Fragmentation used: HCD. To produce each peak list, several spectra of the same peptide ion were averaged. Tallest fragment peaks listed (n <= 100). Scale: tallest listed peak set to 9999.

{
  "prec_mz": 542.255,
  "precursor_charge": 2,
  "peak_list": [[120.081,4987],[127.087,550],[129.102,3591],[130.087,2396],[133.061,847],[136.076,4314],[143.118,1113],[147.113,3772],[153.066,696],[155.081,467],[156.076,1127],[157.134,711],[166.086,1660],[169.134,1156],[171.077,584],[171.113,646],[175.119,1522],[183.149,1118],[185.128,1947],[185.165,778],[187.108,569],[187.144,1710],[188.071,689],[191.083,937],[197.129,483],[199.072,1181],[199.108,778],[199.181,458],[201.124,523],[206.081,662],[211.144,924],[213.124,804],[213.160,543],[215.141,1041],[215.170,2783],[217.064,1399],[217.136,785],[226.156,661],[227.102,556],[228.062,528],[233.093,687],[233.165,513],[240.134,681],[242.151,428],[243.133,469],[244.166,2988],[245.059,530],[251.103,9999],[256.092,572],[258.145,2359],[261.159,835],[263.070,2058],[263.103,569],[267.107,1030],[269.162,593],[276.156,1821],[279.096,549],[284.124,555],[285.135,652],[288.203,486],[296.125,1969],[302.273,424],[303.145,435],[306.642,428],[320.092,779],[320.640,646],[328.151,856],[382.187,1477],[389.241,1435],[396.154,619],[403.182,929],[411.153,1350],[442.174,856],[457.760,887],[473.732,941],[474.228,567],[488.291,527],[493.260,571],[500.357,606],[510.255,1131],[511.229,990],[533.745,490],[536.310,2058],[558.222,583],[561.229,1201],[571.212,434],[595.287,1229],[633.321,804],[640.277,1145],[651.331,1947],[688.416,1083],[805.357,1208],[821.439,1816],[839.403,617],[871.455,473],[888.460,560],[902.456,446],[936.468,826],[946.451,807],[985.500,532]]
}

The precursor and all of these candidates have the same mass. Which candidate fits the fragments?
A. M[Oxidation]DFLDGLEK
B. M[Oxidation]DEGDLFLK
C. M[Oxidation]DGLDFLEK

M[Oxidation]DGLDFLEK (C). b and y ion matches: 6 for A, 4 for B and 9 for C.

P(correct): 0.99
Fragment assignments:
147.113: y1 +K
276.156: y2 +E
389.241: y3 +L
536.310: y4 +F
651.331: y5 +D
821.439: y7 +GL
936.468: y8 +D
263.070: b2 +M[Oxidation]D
320.092: b3 +G
129.102: y1-H2O
130.087: y1-NH3
258.145: y2-H2O
633.321: y5-H2O
199.072: b2-CH4SO
245.059: b2-H2O
256.092: b3-CH4SO
510.255: precursor-CH4SO²⁺
533.745: precursor-NH3²⁺
120.081: imm(F)